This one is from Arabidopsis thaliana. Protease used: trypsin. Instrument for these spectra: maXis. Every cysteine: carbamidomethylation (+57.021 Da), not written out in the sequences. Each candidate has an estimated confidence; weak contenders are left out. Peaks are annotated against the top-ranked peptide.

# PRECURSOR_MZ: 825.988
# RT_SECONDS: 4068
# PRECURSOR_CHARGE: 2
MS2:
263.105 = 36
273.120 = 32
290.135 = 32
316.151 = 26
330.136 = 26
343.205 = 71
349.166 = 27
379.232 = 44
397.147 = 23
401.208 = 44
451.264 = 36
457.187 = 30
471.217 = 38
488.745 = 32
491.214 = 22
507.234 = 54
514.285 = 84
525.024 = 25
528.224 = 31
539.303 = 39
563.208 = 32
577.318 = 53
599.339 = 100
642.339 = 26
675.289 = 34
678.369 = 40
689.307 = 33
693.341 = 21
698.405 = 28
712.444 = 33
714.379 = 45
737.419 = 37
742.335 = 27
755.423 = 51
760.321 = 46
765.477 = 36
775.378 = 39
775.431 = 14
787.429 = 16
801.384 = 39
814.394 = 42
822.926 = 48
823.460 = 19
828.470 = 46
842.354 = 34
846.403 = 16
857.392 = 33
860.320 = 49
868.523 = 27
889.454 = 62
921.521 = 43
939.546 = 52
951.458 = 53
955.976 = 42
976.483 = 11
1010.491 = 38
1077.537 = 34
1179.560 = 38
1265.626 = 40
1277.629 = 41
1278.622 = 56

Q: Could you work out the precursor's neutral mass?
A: Applying (m/z − 1.00728) × 2 yields 1649.961 Da.

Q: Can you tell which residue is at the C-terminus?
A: S, that is, serine.

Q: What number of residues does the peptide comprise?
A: Residue count: 16.

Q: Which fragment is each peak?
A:
290.135 y3
599.339 y6
401.208 b4
514.285 b5
642.339 b6
755.423 b7
868.523 b8
939.546 b9
737.419 b7-H2O

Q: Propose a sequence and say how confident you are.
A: SEALLQLLALPVISPS
ID confidence: 0.99

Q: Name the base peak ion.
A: At m/z 599.339: y6, corresponding to the last 6 residues (PVISPS), charge 1+.